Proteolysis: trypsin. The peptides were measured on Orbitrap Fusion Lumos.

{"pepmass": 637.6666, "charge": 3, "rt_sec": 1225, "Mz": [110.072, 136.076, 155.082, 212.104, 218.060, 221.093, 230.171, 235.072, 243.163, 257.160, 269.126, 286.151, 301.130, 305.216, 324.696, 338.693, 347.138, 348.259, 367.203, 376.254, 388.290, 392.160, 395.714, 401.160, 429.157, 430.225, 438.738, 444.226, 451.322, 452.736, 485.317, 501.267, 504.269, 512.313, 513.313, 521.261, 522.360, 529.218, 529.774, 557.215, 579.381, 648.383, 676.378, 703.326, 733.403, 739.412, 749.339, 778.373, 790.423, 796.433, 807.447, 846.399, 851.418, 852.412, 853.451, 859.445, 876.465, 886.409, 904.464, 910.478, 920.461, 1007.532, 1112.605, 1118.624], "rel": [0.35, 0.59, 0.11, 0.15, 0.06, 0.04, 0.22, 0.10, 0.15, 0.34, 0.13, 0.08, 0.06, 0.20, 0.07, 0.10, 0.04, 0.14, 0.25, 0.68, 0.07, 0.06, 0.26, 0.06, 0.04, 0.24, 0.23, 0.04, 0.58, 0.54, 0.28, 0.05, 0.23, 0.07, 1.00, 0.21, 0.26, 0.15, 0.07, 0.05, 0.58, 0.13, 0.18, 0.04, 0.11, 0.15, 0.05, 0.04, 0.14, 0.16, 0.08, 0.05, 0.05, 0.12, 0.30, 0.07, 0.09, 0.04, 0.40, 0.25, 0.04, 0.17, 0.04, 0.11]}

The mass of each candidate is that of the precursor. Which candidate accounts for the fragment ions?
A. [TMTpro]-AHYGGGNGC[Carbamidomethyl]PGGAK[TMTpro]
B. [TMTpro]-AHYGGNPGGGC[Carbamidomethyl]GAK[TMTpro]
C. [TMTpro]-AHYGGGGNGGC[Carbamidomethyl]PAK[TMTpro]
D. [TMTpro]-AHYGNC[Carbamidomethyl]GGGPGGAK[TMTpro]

B ([TMTpro]-AHYGGNPGGGC[Carbamidomethyl]GAK[TMTpro]). Per candidate, the matched b and y ions number 12 for A, 22 for B, 15 for C and 10 for D.

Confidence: near certain, 99%
Fragment annotation: 110.072 (imm(H)), 136.076 (imm(Y)), 155.082 (int PG), 212.104 (int NP), 218.060 (int GC[Carbamidomethyl]), 221.093 (int YG), 257.160 (b2++), 269.126 (int GNP), 301.130 (int HY), 305.216 (whole tag), 338.693 (b3++), 348.259 (a1), 367.203 (b4++), 376.254 (b1), 392.160 (int YGGN), 395.714 (b5++), 429.157 (int PGGGC[Carbamidomethyl]), 444.226 (b6-NH3++), 451.322 (y1), 452.736 (b6++), 485.317 (a2), 501.267 (b7++), 504.269 (y8++), 513.313 (b2), 521.261 (b8-NH3++), 522.360 (y2), 529.774 (b8++), 579.381 (y3), 648.383 (a3), 676.378 (b3), 733.403 (b4), 739.412 (y4), 790.423 (b5), 796.433 (y5), 853.451 (y6), 876.465 (a6), 904.464 (b6), 910.478 (y7), 1007.532 (y8)